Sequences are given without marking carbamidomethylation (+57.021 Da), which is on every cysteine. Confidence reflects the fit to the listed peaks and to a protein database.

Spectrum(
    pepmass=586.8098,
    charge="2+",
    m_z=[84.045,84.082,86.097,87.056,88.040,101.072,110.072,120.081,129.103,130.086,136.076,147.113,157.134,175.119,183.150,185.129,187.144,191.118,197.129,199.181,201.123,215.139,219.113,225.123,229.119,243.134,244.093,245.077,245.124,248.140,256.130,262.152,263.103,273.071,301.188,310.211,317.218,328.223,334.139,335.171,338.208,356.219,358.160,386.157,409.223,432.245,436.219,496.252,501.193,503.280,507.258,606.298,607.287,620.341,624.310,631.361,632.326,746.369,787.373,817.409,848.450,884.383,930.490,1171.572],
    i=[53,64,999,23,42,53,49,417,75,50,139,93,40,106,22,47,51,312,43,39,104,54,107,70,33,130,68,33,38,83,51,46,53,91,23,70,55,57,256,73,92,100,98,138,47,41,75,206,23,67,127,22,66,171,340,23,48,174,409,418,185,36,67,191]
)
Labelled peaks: 147.113 is y1 +K; 317.218 is y3 +AV; 432.245 is y4 +D; 503.280 is y5 +A; 632.326 is y6 +E; 746.369 is y7 +N; 817.409 is y8 +A; 930.490 is y9 +I; 243.134 is b2 +(+27.99)-LT; 356.219 is b3 +I; 129.103 is y1-H2O; 130.086 is y1-NH3; 225.123 is b2-H2O; 338.208 is b3-H2O; 215.139 is a2; 328.223 is a3; 84.045 is Imm-E-H2O; 84.082 is Imm-K-NH3; 86.097 is Imm-L/I; 87.056 is Imm-N; 88.040 is Imm-D
Top hit: (+27.99)-LTIANEADAVK
Reliability: 75%
Also possible: LT(+27.99)IANEADAVK 15%
From protein: Elongation factor 3 (SMACR_03040, A0A8S8ZNZ7)
Protein's organism: Sordaria macrospora
Measured neutral mass: 1171.605 Da

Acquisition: The biological material was derived from Sordaria macrospora. Conditions of this sample: material: mycelium; medium: biomalt maize medium (BMM), liquid; time: 3 days growth; extract: anti-TagRFP-T pulldown, in-gel tryptic digest. Digestion of the proteins employed trypsin. The instrument in this experiment was Q Exactive HF. Charge deconvolution was applied to those fragments whose charge was readable.